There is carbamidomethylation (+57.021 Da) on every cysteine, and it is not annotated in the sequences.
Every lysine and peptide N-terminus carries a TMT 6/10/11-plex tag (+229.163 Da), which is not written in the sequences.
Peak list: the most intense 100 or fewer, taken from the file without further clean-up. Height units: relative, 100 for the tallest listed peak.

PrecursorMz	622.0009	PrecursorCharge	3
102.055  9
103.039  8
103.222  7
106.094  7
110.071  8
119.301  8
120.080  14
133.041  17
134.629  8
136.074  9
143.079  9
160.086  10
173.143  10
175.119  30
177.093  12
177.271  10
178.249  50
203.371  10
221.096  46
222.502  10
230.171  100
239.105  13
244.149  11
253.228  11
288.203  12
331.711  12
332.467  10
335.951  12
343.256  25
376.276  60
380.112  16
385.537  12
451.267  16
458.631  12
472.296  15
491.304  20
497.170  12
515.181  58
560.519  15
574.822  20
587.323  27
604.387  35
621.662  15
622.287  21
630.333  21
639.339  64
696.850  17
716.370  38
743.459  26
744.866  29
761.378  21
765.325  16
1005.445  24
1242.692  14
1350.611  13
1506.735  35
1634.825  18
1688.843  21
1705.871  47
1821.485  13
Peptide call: IEDEECVRLDK
Estimated confidence: confident, 99%
Runners-up: none in contention
Molecular formula: C73[13C]8H136N18[15N]2O27S; Explained intensity: 44%; Bond coverage: 8 of 10; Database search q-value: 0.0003; Species: Homo sapiens
What each peak is:
whole tag	230.171
y8++	639.339
y1	376.276
b4	716.370
y3	604.387
b10++	744.866
b3	587.323
y4-NH3	743.459
b1	343.256
b6	1005.445
y10++	761.378
y8-H2O++	630.333
y2	491.304
y7++	574.822
y9++	696.850
b2	472.296
imm E	102.055

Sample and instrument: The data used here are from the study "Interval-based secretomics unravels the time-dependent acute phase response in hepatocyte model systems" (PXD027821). The sample originates from Homo sapiens. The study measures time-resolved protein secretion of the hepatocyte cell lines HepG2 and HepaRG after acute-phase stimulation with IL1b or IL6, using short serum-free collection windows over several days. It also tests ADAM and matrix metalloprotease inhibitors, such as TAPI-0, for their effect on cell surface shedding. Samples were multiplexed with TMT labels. Conditions of this sample: material: secretome (cell culture supernatant). Cleaved with trypsin. Instrument for these spectra: Q Exactive.